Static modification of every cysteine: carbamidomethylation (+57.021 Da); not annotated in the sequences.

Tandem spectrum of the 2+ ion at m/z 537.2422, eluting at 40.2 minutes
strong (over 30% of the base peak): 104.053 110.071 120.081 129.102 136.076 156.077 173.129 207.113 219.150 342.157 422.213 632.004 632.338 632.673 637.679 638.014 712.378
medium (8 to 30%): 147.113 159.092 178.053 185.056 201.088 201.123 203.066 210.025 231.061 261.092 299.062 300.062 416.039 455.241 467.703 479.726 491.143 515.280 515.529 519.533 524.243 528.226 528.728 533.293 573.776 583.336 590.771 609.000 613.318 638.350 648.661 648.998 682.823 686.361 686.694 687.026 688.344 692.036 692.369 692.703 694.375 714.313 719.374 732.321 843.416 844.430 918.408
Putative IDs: {"DDMEKIWH": "99%"}
Molecular formula: C47H68N12O15S
Theoretical neutral mass: 1072.4648 Da
Error: +4.7 ppm
Explained intensity: 35%
Cleavages seen: 7 of 7
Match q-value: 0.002
Measured neutral mass: 1072.470 Da
Residues the ladder does not order: none
Assignments:
104.053	Imm-M
110.071	Imm-H
156.077	y1
159.092	Imm-W
203.066	a2
231.061	b2
342.157	y2
422.213	y6^2+
455.241	y3
479.726	y7^2+
491.143	b4
528.728	parent-NH3^2+
583.336	y4
712.378	y5
714.313	b6-H2O
732.321	b6
843.416	y6
918.408	b7

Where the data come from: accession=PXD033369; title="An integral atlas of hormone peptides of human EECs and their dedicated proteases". Sample source (organism): Homo sapiens. Lysates: urea lysis, methanol/chloroform peptide extraction; supernatants acidified. Reduction/alkylation, Oasis HLB SPE. Nano-LC C18 (Poroshell 50 cm), 95 min gradient, Orbitrap Exploris 480 DDA, stepped HCD. Sample conditions: genotype: wild type. The workflow contained no protease digestion step. The measurements were made on Orbitrap Exploris 480.